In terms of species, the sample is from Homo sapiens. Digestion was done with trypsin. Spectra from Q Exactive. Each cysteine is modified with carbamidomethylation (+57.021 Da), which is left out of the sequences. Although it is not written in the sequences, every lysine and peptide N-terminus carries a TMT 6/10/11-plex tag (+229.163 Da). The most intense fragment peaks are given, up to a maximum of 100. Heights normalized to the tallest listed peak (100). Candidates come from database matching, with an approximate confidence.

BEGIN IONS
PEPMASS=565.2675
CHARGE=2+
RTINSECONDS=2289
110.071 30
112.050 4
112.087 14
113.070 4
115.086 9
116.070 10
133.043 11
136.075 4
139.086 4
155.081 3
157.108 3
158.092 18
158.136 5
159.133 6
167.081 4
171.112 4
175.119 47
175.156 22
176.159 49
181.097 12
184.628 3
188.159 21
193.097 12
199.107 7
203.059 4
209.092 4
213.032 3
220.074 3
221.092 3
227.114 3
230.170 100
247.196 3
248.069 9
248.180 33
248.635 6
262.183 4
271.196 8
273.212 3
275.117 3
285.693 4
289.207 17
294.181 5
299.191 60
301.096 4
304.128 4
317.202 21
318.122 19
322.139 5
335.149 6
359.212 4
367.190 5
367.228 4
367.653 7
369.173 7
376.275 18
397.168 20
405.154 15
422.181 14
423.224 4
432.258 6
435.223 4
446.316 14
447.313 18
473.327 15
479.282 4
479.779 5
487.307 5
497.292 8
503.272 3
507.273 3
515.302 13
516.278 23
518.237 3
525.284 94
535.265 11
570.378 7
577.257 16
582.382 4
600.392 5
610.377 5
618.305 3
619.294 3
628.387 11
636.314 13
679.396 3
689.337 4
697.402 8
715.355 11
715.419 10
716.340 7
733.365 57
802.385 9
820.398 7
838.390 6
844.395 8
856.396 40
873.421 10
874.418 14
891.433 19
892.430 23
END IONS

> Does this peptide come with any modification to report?
Yes, record phosphorylation on S1.

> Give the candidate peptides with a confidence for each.
S(ph)PTLSCR, 99%

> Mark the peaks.
y1 175.119 | y2 335.149 | y3 422.181 | y4 535.265 | y5 636.314 | y6 733.365 | y6 2+ 367.190 | b1 397.168 | y1-H2O 157.108 | y1-NH3 158.092 | y2-NH3 318.122 | y3-NH3 405.154 | y4-NH3 518.237 | y5-H2O 618.305 | y6-H2O 715.355 | y6-NH3 716.340 | b3-H3PO4 497.292 | b3-H2O 577.257 | b4-H3PO4 610.377 | b5-H3PO4 697.402 | a1 369.173 | p-H3PO4 2+ 516.278 | Imm-R-NH3 112.087 | Imm-C(cam) 133.043 | intact tag 230.170

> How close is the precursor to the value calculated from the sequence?
Calc. m/z 565.2674, error +0.3 ppm.

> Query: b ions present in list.
b1.

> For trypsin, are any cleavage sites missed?
No missed sites.